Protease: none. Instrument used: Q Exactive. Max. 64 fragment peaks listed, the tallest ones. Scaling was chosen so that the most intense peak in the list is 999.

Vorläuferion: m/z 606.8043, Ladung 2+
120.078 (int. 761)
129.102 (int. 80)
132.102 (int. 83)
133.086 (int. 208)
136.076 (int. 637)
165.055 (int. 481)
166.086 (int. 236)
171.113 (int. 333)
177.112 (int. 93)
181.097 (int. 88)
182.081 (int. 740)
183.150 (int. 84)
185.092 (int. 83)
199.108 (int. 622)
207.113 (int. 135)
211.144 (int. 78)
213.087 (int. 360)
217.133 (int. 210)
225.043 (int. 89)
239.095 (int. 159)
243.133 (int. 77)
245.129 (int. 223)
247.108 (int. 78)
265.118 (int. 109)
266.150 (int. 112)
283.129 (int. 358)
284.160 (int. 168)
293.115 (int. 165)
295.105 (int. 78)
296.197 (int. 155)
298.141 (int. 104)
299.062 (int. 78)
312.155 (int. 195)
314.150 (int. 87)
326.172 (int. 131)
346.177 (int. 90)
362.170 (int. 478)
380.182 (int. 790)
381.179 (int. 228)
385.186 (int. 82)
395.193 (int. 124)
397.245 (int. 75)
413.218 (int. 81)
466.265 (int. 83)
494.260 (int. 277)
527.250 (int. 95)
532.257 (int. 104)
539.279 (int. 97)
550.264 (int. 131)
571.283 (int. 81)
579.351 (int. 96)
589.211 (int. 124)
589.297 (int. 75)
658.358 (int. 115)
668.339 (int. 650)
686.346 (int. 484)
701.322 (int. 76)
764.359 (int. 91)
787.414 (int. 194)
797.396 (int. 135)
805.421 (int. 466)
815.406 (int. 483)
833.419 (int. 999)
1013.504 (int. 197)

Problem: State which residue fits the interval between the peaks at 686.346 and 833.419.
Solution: The gap equals 147.073 and corresponds to phenylalanine (F), which has a residue mass of 147.068.

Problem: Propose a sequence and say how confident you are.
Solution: FPSVGPTFPTY
Reliability: 99%

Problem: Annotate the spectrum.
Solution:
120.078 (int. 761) [?]
129.102 (int. 80) [?]
132.102 (int. 83) [?]
133.086 (int. 208) [?]
136.076 (int. 637) [immonium Y]
165.055 (int. 481) [?]
166.086 (int. 236) [?]
171.113 (int. 333) [int(PT-CO)]
177.112 (int. 93) [?]
181.097 (int. 88) [int(PT-H2O)]
182.081 (int. 740) [y1]
183.150 (int. 84) [?]
185.092 (int. 83) [int(PS)]
199.108 (int. 622) [int(PT)]
207.113 (int. 135) [?]
211.144 (int. 78) [?]
213.087 (int. 360) [?]
217.133 (int. 210) [a2]
225.043 (int. 89) [?]
239.095 (int. 159) [?]
243.133 (int. 77) [?]
245.129 (int. 223) [b2]
247.108 (int. 78) [?]
265.118 (int. 109) [y2-H2O]
266.150 (int. 112) [int(PSV-H2O)]
283.129 (int. 358) [y2]
284.160 (int. 168) [int(PSV)]
293.115 (int. 165) [?]
295.105 (int. 78) [?]
296.197 (int. 155) [?]
298.141 (int. 104) [?]
299.062 (int. 78) [?]
312.155 (int. 195) [?]
314.150 (int. 87) [b3-H2O]
326.172 (int. 131) [?]
346.177 (int. 90) [int(PTF)]
362.170 (int. 478) [y3-H2O]
380.182 (int. 790) [y3]
381.179 (int. 228) [?]
385.186 (int. 82) [?]
395.193 (int. 124) [?]
397.245 (int. 75) [?]
413.218 (int. 81) [b4-H2O]
466.265 (int. 83) [?]
494.260 (int. 277) [?]
527.250 (int. 95) [y4]
532.257 (int. 104) [?]
539.279 (int. 97) [int(PSVGPT)]
550.264 (int. 131) [?]
571.283 (int. 81) [?]
579.351 (int. 96) [?]
589.211 (int. 124) [?]
589.297 (int. 75) [?]
658.358 (int. 115) [a7]
668.339 (int. 650) [b7-H2O]
686.346 (int. 484) [b7]
701.322 (int. 76) [?]
764.359 (int. 91) [y7-H2O]
787.414 (int. 194) [?]
797.396 (int. 135) [?]
805.421 (int. 466) [a8]
815.406 (int. 483) [b8-H2O]
833.419 (int. 999) [b8]
1013.504 (int. 197) [b10-H2O]

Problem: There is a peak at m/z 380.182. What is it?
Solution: The peak at m/z 380.182 belongs to y3, i.e. the last 3 residues (PTY), charge 1+.

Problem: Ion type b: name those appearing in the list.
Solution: b2, b7 and b8.